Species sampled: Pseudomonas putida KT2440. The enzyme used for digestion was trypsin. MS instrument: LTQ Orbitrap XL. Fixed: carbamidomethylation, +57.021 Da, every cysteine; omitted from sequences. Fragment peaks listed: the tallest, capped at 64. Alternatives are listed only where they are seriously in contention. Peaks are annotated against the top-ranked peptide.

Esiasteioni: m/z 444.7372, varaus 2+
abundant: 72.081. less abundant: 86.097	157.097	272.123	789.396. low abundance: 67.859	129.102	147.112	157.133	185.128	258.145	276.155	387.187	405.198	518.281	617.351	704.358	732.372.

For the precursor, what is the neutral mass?
(m/z − 1.00728) × 2 = 887.460 Da.

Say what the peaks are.
147.112 is y1 | 276.155 is y2 | 405.198 is y3 | 518.281 is y4 | 617.351 is y5 | 732.372 is y6 | 789.396 is y7 | 157.097 is b2 | 272.123 is b3 | 258.145 is y2-H2O | 387.187 is y3-H2O | 129.102 is a2 | 72.081 is imm. V | 86.097 is imm. L/I

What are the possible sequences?
VGDVIEEK (confidence 0.99)

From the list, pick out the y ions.
y1, y2, y3, y4, y5, y6 and y7.

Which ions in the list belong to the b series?
b2 and b3.

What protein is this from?
Transcription termination/antitermination protein NusA (nusA, Q88DV6), residues 91 to 98.

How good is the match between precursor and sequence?
Taking 444.7373 as the calculated m/z, the error equals -0.2 ppm.